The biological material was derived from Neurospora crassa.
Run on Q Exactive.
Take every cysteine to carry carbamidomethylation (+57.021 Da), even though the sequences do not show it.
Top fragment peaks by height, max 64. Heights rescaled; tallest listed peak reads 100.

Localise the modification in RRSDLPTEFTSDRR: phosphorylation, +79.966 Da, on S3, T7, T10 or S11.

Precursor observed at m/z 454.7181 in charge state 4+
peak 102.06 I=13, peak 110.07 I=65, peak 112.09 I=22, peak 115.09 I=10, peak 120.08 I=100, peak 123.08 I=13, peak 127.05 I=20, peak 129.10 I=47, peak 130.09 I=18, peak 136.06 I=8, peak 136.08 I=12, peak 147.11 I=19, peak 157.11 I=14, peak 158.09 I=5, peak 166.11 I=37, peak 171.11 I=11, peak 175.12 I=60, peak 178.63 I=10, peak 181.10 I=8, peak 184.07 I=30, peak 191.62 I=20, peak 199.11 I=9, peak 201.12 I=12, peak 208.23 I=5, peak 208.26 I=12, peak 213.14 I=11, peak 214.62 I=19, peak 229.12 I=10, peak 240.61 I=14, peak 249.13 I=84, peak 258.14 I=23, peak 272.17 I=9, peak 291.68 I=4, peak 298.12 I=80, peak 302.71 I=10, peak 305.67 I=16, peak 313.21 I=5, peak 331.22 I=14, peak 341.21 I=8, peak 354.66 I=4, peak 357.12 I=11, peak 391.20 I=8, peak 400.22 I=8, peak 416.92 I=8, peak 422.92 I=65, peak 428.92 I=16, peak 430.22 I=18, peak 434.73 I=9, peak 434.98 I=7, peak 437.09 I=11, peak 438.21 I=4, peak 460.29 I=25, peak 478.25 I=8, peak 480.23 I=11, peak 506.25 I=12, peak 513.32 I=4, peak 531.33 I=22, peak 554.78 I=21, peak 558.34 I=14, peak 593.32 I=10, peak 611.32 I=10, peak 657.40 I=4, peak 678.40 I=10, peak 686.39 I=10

Localized to S3: RRS[Phospho]DLPTEFTSDRR. Looking at b3 2+ at 240.61, b4 2+ at 298.12 and y9 2+ at 554.78, the match is with S3, not with T7. When tested against b3 2+ at 240.61, b4 2+ at 298.12 and y9 2+ at 554.78, the placement at S3 holds and the placement at T10 does not. With the modification on S3 there is a fit to b3 2+ at 240.61, y8 2+ at 506.25 and y9 2+ at 554.78; with it on S11 there is not.

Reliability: almost certain
Interpreted peaks:
175.12  y1
331.22  y2
166.11  y2 2+
391.20  y6 2+
506.25  y8 2+
554.78  y9 2+
611.32  y10 2+
313.21  b2
157.11  b2 2+
240.61  b3 2+
298.12  b4 2+
354.66  b5 2+
158.09  y1-NH3
214.62  y3-H2O 2+
258.14  y4-H2O 2+
191.62  b3-H3PO4 2+
249.13  b4-H3PO4 2+
305.67  b5-H3PO4 2+
593.32  b10-H3PO4 2+
430.22  prec-H3PO4 4+
171.11  int(PT-CO)
181.10  int(PT-H2O)
199.11  int(PT)
201.12  int(DL-CO)
229.12  int(DL)
102.06  imm. E
112.09  imm. R-NH3
120.08  imm. F